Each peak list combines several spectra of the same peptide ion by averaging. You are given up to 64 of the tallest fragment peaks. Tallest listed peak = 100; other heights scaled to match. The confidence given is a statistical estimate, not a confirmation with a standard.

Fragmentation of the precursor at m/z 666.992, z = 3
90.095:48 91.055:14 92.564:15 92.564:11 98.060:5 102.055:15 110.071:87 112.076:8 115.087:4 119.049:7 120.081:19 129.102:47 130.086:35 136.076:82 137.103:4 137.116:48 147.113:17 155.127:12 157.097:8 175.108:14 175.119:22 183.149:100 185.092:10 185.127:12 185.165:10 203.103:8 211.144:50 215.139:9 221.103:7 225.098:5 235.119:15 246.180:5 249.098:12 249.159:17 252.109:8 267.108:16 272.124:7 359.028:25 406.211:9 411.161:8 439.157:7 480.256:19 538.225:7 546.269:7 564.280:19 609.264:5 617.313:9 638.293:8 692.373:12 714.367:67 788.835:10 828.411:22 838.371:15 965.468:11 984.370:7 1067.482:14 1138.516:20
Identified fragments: 102.055 is imm. E, 110.071 is imm. H, 129.102 is y1-H2O, 130.086 is y1-NH3, 147.113 is y1, 183.149 is a2, 211.144 is b2, 246.180 is y2, 272.124 is int. VGD, 406.211 is y4, 439.157 is int. GDEH, 546.269 is y6-H2O, 564.280 is y6, 638.293 is y12²⁺, 692.373 is y7, 788.835 is y15²⁺, 838.371 is y16²⁺, 1067.482 is y10, 1138.516 is y11
Candidates, best first:
1. IPIVGDEHADMEKGTGCVK	99%
Mods: none
Monoisotopic mass: 1997.9550 Da
Backbone bonds with an ion: 11 of 18
Species: Escherichia coli

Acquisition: In terms of species, the sample is from Escherichia coli. Acquired with HCD fragmentation.